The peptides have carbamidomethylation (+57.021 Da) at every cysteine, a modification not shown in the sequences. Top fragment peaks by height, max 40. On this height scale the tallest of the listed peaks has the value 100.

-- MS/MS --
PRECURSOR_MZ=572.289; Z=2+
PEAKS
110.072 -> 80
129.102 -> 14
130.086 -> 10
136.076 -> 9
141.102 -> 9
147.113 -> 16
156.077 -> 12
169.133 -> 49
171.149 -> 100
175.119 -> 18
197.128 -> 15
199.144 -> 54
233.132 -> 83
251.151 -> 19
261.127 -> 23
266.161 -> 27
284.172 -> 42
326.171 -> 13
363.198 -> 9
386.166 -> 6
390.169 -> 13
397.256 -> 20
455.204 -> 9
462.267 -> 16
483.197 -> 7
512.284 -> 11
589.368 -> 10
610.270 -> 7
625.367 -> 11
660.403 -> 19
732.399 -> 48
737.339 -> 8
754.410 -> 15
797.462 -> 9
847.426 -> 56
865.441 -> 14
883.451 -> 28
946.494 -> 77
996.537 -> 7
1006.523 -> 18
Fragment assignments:
110.072	imm(H)
129.102	y1-18
130.086	y1-17
147.113	y1
197.128	b2-64
233.132	a2
261.127	b2
266.161	y2-18
284.172	y2
326.171	b3-64
390.169	b3
397.256	y3
512.284	y4
625.367	y5
754.410	y6
865.441	y7-18
883.451	y7
996.537	y8
Leading candidate: M(ox)LEELDLHK
Est. probability: 99%
Mods: oxidation on M1 | Formula: C49H82N12O17S | Theoretical neutral mass: 1142.5642 Da | Intensity explained: 44% | Cleavages seen: 8 of 8 | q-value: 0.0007 | Measured neutral mass: 1142.563 Da | Stretches of unproven order: none

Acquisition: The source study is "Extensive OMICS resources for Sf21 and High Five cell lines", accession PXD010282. The study covers Spodoptera frugiperda and Trichoplusia ni. Experimental condition: strain: Sf21; material: cells; extract: tryptic peptides, high pH reversed-phase prefractionated; method: MaxQuant Andromeda peak list, HCD FTMS. The proteins were cleaved with trypsin. These are deconvoluted peaks, so an ion of higher charge, the precursor included, can appear at its 1+ m/z.